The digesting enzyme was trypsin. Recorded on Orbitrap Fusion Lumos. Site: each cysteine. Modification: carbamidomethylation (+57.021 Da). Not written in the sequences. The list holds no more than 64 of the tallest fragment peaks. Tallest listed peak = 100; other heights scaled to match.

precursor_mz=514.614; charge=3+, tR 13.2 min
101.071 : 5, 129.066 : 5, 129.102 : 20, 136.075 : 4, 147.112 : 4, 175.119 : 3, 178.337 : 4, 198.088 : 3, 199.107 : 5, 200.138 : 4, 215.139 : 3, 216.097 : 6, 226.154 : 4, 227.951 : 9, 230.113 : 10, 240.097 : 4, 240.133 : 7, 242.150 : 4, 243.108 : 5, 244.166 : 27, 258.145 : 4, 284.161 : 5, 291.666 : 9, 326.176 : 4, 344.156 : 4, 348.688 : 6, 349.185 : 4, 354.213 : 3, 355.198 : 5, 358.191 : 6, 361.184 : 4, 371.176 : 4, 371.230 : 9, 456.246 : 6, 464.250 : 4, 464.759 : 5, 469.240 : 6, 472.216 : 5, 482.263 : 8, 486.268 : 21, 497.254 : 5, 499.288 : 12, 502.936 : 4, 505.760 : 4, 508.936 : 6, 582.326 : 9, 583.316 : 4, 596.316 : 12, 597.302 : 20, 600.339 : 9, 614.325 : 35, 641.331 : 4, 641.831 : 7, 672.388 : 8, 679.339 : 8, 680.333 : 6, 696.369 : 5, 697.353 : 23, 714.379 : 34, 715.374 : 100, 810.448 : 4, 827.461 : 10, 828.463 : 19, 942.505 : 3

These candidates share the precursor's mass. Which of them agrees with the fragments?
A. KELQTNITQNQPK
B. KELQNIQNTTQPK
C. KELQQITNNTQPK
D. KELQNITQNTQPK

Candidate A: KELQTNITQNQPK. Ion matches (b and y): 15 for A, 5 for B, 5 for C and 8 for D.

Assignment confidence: 0.99
Peak labels: Q immonium (101.07); y1-H2O+ (129.10); y1+ (147.11); internal-TN-H2O (198.09); internal-IT (215.14); internal-TN (216.10); y2-H2O+ (226.15); internal-QT (230.11); b2-H2O+ (240.13); internal-LQ (242.15); internal-QN (243.11); y2+ (244.17); b2+ (258.15); b5-H2O++ (291.67); internal-QTN (344.16); b6-H2O++ (348.69); y3-H2O+ (354.21); y3-NH3+ (355.20); y6++ (358.19); b3+ (371.23); b8-NH3++ (456.25); b8++ (464.76); y4-NH3+ (469.24); internal-TQNQ (472.22); b4-NH3+ (482.26); y4+ (486.27); b4+ (499.29); precursor-NH3+++ (508.94); b5-H2O+ (582.33); b5-NH3+ (583.32); y5-NH3+ (597.30); b5+ (600.34); y5+ (614.33); b11-NH3++ (641.33); b6-H2O+ (696.37); b6-NH3+ (697.35); b6+ (714.38); y6+ (715.37); b7+ (827.46); y7+ (828.46); y8+ (942.51)